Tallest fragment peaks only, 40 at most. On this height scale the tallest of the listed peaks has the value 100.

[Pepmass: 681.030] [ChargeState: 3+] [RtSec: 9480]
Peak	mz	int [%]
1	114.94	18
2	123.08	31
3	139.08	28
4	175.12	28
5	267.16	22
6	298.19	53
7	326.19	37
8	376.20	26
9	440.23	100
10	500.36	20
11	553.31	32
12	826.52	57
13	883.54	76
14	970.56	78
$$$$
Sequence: [Delta:H(2)C(2)]-IWNLSENSTSGPTQLVLR, probability 40%
Matched peaks: y1 175.12, a2 298.19, b2 326.19, b3 440.23, b4 553.31, y7 826.52, y8 883.54, y9 970.56

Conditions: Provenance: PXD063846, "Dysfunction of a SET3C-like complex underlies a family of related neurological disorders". The sample comes from Mus musculus. Sample details: strain: Flp-In T-REx 293; material: cells; genotype: TBLR1 knockout; treatment: bait: wild-type TBLR1-mCherry. Proteins were cut into peptides with trypsin. The peptide ions were fragmented by HCD.